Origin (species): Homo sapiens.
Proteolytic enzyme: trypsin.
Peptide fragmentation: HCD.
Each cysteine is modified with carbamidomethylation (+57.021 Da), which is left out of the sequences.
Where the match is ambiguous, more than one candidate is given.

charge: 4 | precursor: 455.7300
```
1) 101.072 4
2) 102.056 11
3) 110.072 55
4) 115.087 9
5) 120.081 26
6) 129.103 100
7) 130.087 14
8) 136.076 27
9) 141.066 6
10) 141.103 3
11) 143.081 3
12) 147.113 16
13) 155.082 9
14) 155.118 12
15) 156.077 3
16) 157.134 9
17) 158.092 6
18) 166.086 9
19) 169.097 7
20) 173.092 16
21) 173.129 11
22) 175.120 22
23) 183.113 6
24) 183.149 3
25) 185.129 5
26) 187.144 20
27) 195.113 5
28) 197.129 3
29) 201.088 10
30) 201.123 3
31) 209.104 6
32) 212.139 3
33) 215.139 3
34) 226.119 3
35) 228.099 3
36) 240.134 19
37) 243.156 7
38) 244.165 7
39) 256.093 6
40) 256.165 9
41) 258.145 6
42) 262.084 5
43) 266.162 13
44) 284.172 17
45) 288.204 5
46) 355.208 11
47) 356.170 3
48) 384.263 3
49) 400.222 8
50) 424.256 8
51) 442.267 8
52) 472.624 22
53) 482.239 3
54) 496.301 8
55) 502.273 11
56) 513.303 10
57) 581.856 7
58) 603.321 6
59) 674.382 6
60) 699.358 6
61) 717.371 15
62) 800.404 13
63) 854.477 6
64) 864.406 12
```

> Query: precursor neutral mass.
1818.891 Da, where the mass equals 4 times (m/z − 1.00728).

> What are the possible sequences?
{"AEKLAADGTVM[Oxidation]NTFAHK": "high, 99%"}

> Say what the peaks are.
- 102.056: immonium E
- 110.072: immonium H
- 120.081: immonium F
- 129.103: y1-H2O
- 130.087: y1-NH3
- 147.113: y1
- 173.092: a2
- 201.088: b2
- 240.134: int(GTV-H2O)
- 256.165: int(LAA)
- 258.145: int(GTV)
- 266.162: y2-H2O
- 284.172: y2
- 355.208: y3
- 356.170: int(FAH)
- 384.263: int(KLAA)
- 424.256: b4-H2O
- 442.267: b4
- 482.239: y8^2+
- 502.273: y4
- 513.303: b5
- 603.321: y5
- 699.358: b7
- 717.371: y6
- 800.404: y7-CH4SO
- 864.406: y7

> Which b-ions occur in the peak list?
b2, b4, b5 and b7.